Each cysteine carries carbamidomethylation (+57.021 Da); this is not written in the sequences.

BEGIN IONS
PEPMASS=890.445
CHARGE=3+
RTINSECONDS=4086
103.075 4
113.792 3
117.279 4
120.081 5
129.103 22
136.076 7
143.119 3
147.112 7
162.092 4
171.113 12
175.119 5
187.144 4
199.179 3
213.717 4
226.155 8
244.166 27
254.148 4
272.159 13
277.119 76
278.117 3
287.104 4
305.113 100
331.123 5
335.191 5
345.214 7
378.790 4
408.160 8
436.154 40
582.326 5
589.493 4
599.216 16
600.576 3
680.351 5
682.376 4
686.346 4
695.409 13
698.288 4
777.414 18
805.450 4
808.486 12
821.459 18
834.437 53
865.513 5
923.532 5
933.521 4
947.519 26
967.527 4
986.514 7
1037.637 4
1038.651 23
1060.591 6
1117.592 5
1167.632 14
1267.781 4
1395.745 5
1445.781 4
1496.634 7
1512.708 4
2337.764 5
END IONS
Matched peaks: y1 +K (147.112), y2 +P (244.166), y3 +T (345.214), y6 +TYA (680.351), y7 +P (777.414), y8 +G (834.437), y9 +L (947.519), y10 +L (1060.591), y15++ (821.459), y18++ +SQD (986.514), y20++ +YV (1117.592), b2 +[Acetyl]-DF (305.113), b3 +M (436.154), b4 +Y (599.216), b5 +V (698.288), b12 (1496.634), y1-H2O (129.103), y2-H2O (226.155), b2-H2O (287.104), a2 (277.119), a3 (408.160), int(LG-CO) (143.119), int(LG) (171.113), int(SQD) (331.123), int(PKDQL) (582.326), int(PKDQLL) (695.409), immonium F (120.081), immonium Y (136.076)
Possible peptides:
1. [Acetyl]-DFMYVSQDPKDQLLLGPTYATPK (prob. 90%)
Modified residues: acetylation on the N-terminus
Formula: C122H185N27O38S
Share of listed intensity explained: 75%
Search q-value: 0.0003
Order taken from the database: D1-F2, S6-D8, P9-Q12, T18-A20

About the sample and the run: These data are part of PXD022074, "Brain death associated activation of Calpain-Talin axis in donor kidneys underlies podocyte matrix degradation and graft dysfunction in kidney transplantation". Species: Homo sapiens. Recorded for this sample: run type: fraction series; material: kidney cortex biopsy, pooled; fraction: gel slice 14. Protein cleavage by trypsin. Data were collected on Q Exactive HF.